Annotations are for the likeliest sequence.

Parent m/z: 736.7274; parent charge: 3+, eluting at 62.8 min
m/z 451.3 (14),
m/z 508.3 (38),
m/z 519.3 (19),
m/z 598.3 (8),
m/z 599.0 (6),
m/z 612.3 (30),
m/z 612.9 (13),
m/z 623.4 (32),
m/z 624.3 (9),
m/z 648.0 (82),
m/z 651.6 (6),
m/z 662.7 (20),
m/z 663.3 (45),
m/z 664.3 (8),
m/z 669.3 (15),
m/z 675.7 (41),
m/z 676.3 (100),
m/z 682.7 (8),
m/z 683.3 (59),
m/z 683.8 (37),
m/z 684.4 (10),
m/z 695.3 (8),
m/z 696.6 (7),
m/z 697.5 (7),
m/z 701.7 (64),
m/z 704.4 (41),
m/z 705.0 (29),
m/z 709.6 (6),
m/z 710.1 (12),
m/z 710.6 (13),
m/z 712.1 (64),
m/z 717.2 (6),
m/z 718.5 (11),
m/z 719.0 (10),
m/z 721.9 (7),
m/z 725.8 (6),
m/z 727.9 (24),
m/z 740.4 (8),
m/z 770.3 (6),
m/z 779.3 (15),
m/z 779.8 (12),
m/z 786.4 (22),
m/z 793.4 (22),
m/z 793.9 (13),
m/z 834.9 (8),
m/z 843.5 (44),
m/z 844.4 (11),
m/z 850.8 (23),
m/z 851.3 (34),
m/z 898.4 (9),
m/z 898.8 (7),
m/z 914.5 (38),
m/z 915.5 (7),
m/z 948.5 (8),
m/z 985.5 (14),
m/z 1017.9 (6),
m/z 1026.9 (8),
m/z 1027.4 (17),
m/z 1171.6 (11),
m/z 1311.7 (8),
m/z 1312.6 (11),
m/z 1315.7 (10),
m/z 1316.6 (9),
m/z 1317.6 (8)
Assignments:
  451.3 y1
  508.3 y2
  519.3 b7²⁺
  612.3 b8²⁺
  623.4 y3
  624.3 y3 iso1
  648.0 b9²⁺
  669.3 b3
  683.3 b10²⁺
  712.1 b11²⁺
  740.4 b4
  770.3 y12²⁺
  786.4 y4
  793.4 b12²⁺
  843.5 y5
  844.4 y5 iso1
  851.3 b13²⁺
  914.5 y6
  915.5 y6 iso1
  948.5 b6-H2O
  985.5 y7
  1171.6 y8
ID: [TMTpro]-QVHAPEAWAAGYDGK[TMTpro]
Match confidence: almost certain, 99%
Lower-ranked matches: none close
Modified residues: a TMTpro tag on the N-terminus and a TMTpro tag on K15
Formula: C88[13C]14H152N22[15N]4O28
Calculated mass: 2207.1620 Da
Error: -0.8 ppm
Share of listed intensity explained: 45%
Bond coverage: 10 of 14
Residues whose order the peaks leave open: Q1-H3, P5-A7

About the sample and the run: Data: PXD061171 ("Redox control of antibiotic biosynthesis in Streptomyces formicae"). This one is from Streptomyces formicae. Sample details: material: whole-cell biomass; medium: SFM agar; time: 5 days growth. Peptides were generated by digestion with trypsin. Acquisition details: instrument Orbitrap Eclipse, fragmentation CID. Low-resolution MS/MS; allow 0.5 m/z on fragment masses.